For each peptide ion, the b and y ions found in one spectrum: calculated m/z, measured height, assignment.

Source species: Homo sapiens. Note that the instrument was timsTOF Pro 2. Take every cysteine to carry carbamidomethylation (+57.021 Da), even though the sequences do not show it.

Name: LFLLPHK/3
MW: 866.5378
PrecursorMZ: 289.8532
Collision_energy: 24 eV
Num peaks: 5
261.160 47 b2
284.172 30 y2
381.224 100 y3
494.309 22 y4
607.393 30 y5

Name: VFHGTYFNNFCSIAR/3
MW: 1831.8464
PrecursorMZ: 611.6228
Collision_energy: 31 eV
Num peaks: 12
446.272 100 y4
542.272 31 b5
606.303 57 y5
705.336 21 b6
753.371 8 y6
793.862 4 y13++
852.404 26 b7
867.396 37 y14++
867.414 17 y7
966.447 43 b8
981.457 17 y8
1080.490 15 b9

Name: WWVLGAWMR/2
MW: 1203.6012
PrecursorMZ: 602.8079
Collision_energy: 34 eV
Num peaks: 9
373.166 26 b2
472.234 27 b3
492.239 23 y3
563.276 8 y4
620.297 31 y5
713.377 30 b6
733.381 75 y6
832.450 100 y7
1018.529 45 y8

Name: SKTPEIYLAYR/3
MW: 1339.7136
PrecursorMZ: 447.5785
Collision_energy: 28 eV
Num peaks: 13
216.134 44 b2
272.142 79 b5++
338.182 25 y2
409.219 100 y3
410.216 27 b7++
522.303 48 y4
543.277 36 b5
656.361 48 b6
685.367 89 y5
798.451 63 y6
819.425 20 b7
927.493 18 y7
932.509 25 b8

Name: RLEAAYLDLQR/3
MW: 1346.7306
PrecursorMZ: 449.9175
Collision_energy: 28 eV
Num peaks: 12
303.178 17 y2
399.235 21 b3
416.262 19 y3
439.740 11 y7++
470.272 26 b4
531.289 100 y4
541.309 60 b5
644.373 34 y5
704.373 54 b6
807.436 9 y6
932.484 15 b8
949.510 8 y8

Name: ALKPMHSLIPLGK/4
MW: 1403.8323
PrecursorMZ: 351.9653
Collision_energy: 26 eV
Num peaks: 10
204.134 53 y2
317.218 13 y3
339.691 100 b6++
383.207 78 b7++
410.276 45 b4
414.271 76 y4
541.317 78 b5
678.376 36 b6
765.408 46 b7
878.492 80 b8

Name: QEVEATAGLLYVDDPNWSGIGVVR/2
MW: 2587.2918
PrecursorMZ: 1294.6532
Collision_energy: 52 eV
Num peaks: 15
357.177 64 b3
430.277 35 y4
486.219 73 b4
658.304 79 b6
687.415 72 y7
786.363 66 b8
873.494 100 y8
899.447 62 b9
1012.531 35 b10
1084.590 33 y10
1175.594 46 b11
1199.617 84 y11
1314.644 69 y12
1413.712 53 y13
1576.775 25 y14